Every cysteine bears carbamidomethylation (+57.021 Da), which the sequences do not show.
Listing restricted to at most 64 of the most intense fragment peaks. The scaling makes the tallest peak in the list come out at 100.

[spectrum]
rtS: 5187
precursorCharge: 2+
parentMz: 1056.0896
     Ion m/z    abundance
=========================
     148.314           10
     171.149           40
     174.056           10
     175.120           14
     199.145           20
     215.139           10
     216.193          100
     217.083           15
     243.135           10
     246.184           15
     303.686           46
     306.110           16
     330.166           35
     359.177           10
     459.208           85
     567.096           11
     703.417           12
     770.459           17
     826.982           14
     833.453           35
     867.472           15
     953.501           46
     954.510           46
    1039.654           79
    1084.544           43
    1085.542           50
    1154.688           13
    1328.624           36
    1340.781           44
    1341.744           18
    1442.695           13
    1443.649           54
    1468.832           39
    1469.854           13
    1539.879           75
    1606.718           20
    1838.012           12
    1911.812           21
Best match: TDIEIAQSVDLRPITNVVK
Conf.: 99%
PTMs: none
Calculated mass: 2110.1634 Da
Error: +0.6 ppm
Observed mass: 2110.165 Da
Order taken from the database: T1-D2, S8-V9, L11-V17, V18-K19
What each peak is: b4 at 459.208, y9 at 1039.654, y14 at 1539.879, y12 at 1340.781, y13 at 1468.832, b3 at 330.166, y14^2 at 770.459, y2 at 246.184, b2 at 217.083, y15^2 at 826.982, y10 at 1154.688

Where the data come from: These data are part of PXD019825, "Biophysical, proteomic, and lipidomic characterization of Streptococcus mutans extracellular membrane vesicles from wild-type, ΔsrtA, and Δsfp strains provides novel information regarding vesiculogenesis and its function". Sample organism: Streptococcus mutans serotype C. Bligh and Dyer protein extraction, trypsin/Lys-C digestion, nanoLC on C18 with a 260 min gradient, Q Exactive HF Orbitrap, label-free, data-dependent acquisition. Sample details: material: cytoplasmic membrane; medium: Terleckyj defined medium; genotype: wild type. Digestion: trypsin. Measured on Q Exactive HF.